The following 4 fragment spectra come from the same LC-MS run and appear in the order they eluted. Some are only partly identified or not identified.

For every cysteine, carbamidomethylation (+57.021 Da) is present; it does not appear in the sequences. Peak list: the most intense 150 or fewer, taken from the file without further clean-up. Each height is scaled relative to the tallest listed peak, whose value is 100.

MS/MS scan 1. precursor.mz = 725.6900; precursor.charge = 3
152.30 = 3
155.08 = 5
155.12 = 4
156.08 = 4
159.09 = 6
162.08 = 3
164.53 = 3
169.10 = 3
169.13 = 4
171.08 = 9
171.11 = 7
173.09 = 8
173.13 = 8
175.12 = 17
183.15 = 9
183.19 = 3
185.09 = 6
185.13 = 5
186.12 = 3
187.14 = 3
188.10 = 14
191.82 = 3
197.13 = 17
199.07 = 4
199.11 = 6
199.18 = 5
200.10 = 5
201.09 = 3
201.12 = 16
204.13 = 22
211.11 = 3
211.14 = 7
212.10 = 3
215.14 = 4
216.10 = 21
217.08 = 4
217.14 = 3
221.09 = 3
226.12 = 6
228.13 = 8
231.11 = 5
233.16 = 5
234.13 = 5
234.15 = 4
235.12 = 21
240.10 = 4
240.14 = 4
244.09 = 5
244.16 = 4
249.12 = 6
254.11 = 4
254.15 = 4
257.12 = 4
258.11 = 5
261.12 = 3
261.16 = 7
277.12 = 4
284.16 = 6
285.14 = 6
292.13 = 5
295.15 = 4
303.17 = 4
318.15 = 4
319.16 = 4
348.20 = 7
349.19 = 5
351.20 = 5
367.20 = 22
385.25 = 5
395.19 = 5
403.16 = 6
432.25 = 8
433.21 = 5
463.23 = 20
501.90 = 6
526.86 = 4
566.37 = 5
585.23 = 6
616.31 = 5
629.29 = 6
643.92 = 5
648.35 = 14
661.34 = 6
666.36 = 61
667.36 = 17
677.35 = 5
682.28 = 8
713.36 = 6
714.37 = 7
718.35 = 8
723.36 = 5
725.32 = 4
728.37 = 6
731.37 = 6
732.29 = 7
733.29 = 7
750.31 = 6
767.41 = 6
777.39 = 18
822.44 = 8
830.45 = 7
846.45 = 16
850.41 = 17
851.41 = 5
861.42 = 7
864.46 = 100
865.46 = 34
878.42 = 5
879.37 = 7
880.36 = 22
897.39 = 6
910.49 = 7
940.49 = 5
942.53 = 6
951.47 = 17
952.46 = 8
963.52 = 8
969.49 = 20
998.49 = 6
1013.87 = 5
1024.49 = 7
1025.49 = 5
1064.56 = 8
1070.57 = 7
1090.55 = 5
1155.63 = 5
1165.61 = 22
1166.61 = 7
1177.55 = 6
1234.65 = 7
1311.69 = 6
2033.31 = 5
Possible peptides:
#1 NTN(deam)GSQFFITTVPTPHLDGK [fair]
#2 N(deam)TNGSQFFITTVPTPHLDGK [speculative]
Localization is not certain.
Taxon: Homo sapiens
Peak annotations, taking the likeliest candidate: 186.12 y2-H2O; 188.10 a2; 199.07 b2-NH3; 204.13 y2; 216.10 b2; 319.16 y3; 432.25 y4; 463.23 PHLD internal; 585.23 b6-H2O; 648.35 y6-H2O; 666.36 y6; 667.36 y6 13C; 732.29 b7-H2O; 733.29 b7-NH3; 750.31 b7; 767.41 y7; 846.45 y8-H2O; 864.46 y8; 865.46 y8 13C; 879.37 b8-H2O; 880.36 b8-NH3; 963.52 y9; 1064.56 y10; 1165.61 y11; 1166.61 y11 13C

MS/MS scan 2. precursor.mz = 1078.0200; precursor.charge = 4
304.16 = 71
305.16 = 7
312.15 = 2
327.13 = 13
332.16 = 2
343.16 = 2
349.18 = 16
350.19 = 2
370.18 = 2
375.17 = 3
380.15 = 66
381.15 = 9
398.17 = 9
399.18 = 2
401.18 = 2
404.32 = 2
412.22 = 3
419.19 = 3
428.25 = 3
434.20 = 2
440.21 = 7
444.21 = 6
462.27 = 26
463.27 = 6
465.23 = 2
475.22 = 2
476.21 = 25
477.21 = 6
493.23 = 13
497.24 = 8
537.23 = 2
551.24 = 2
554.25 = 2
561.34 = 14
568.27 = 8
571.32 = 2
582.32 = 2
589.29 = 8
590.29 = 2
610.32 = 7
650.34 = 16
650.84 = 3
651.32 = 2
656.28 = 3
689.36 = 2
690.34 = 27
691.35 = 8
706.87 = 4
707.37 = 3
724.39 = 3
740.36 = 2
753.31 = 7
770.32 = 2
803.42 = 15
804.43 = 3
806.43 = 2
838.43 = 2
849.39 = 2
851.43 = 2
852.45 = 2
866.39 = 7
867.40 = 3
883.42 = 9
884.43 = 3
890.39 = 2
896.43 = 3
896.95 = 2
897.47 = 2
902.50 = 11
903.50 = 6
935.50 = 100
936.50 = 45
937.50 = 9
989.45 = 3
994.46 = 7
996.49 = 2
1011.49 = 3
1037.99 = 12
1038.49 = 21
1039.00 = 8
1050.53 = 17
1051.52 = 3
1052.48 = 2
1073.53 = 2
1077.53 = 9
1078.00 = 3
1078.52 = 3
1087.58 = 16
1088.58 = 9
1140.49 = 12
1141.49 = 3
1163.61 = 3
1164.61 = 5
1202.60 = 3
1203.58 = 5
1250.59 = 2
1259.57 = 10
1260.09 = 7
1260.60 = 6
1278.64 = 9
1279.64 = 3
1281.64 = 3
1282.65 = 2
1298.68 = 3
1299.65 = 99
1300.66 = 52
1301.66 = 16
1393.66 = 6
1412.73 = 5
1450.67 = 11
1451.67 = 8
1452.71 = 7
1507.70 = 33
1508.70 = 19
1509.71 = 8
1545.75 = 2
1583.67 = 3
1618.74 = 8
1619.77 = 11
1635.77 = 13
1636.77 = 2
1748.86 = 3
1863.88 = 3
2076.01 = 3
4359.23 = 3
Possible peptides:
#1 LCYVALDFENEMATAASSSSLEKSYELPDGQVITIGN(deam)ER [good]
Theoretical neutral mass: 4308.0090 Da | Stretches of unproven order: L1-K23, S24-E26, G30-Q31, E38-R39
Peak annotations: 304.16 y2; 305.16 y2 13C; 375.17 MATA internal; 380.15 SYE internal; 381.15 SYE internal 13C; 398.17 PDGQ internal; 401.18 y3-H2O; 419.19 y3; 476.21 y4; 477.21 y4 13C; 493.23 SYEL internal; 497.24 PDGQV internal; 589.29 y5; 590.29 y5 13C; 610.32 PDGQVI internal; 650.34 y12^2; 650.84 y12^2 13C; 690.34 y6; 691.35 y6 13C; 706.87 y13^2; 707.37 y13^2 13C; 803.42 y7; 804.43 y7 13C; 896.43 y16^2; 902.50 y8; 903.50 y8 13C; 1087.58 y10; 1088.58 y10 13C; 1202.60 y11; 1203.58 y22-NH3^2; 1259.57 b23^2; 1281.64 y12-H2O; 1282.65 y12-H2O 13C; 1299.65 y12; 1300.66 y12 13C; 1301.66 y12 13C2; 1412.73 y13

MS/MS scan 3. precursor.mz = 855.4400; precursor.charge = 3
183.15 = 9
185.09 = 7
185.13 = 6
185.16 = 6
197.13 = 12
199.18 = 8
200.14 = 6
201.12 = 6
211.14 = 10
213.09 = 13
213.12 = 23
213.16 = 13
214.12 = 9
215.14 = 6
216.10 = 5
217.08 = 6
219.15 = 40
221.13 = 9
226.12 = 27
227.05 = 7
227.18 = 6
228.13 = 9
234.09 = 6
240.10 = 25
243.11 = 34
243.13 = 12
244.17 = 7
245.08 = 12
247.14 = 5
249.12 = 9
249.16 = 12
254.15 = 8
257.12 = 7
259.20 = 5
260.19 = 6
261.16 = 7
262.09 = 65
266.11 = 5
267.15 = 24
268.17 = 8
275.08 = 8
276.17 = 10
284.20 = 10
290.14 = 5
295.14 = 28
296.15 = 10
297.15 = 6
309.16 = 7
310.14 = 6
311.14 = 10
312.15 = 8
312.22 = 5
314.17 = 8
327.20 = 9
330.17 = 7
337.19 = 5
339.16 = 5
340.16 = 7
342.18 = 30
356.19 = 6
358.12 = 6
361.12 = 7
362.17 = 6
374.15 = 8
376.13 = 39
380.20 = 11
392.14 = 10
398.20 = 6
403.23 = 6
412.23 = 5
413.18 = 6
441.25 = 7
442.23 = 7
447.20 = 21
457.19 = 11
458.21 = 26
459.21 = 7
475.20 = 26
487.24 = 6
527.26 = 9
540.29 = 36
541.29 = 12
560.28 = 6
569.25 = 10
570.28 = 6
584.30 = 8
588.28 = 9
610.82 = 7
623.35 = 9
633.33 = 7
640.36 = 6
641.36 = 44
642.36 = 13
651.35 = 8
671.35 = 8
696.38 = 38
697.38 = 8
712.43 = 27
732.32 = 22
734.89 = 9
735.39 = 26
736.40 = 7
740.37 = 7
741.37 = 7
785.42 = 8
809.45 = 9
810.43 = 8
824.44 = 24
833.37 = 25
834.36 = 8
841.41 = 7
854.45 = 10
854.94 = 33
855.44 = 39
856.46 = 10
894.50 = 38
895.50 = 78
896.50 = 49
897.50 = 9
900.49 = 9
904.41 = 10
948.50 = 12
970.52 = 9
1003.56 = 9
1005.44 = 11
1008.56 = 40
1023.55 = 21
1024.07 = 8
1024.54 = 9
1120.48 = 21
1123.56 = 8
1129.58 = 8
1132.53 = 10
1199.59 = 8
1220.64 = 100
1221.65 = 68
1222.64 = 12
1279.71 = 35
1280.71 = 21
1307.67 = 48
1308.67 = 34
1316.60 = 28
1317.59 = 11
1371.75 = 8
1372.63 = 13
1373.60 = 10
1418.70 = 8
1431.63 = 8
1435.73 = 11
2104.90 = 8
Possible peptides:
#1 TCNVLVALEQQSPDIAQGVHLDR as its M+1 isotope [good]
Theoretical neutral mass: 2562.2860 Da | Taxon: Homo sapiens | Stretches of unproven order: T1-C2, V6-Q10, P13-D14, I15-A16, G18-V19, D22-R23
Peak annotations: 234.09 a2; 262.09 b2; 284.20 LVA internal; 290.14 y2; 314.17 ALE internal; 327.20 NVL internal; 358.12 b3-H2O; 374.15 CNV internal; 376.13 b3; 403.23 y3; 442.23 ALEQ internal; 447.20 a4; 457.19 b4-H2O; 475.20 b4; 540.29 y4; 541.29 y4 13C; 570.28 b5-H2O; 588.28 b5; 610.82 y11^2; 696.38 y6; 697.38 y6 13C; 740.37 b7-H2O; 741.37 b7-NH3; 824.44 y7; 1008.56 y9; 1220.64 y11; 1221.65 y11 13C; 1222.64 y11 13C2; 1307.67 y12; 1308.67 y12 13C; 1418.70 y13-NH3; 1435.73 y13

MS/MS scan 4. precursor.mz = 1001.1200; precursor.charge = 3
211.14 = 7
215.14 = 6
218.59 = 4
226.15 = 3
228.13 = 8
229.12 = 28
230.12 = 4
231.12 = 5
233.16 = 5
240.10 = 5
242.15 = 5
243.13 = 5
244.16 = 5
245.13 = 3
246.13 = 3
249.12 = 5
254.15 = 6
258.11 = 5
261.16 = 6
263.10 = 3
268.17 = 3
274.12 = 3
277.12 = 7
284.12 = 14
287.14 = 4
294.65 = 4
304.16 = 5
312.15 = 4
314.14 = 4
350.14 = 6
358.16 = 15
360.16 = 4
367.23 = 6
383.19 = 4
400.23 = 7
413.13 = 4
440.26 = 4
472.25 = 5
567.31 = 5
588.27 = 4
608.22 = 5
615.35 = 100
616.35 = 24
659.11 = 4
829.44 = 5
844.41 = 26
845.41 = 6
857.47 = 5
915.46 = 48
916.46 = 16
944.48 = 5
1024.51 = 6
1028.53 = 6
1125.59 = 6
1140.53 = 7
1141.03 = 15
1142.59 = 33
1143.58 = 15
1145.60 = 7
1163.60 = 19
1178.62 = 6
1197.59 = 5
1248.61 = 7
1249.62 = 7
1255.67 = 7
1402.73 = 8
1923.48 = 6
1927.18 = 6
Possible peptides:
#1 SDFEENGSMDNVCLFLNLANDPTIER as its M+1 isotope [fair]
#2 SDFEEN(deam)GSMDNVCLFLNLANDPTIER [speculative]
Taxon: Homo sapiens
Peak annotations, taking the likeliest candidate: 215.14 TI internal; 228.13 LN internal; 233.16 LF-CO internal; 243.13 IE internal; 246.13 CL-CO internal; 249.12 FE-CO internal; 261.16 LF internal; 274.12 CL internal; 277.12 FE internal; 287.14 y2-NH3; 304.16 y2; 314.14 DPT internal; 350.14 b3; 608.22 b5; 615.35 y5; 616.35 y5 13C; 829.44 y14-H2O^2; 844.41 y7; 845.41 y7 13C; 915.46 y8; 916.46 y8 13C; 1028.53 y9; 1142.59 y10; 1255.67 y11; 1402.73 y12

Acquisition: Source species: Homo sapiens. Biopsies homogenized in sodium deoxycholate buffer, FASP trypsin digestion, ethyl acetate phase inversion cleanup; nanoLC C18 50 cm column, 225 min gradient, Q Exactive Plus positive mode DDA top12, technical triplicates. Experimental condition: material: colon mucosa biopsy (sigmoid); clinical group: healthy control; method: nanoLC C18, Q Exactive Plus, positive DDA, label-free. Digested with trypsin. Fragmentation mode: HCD.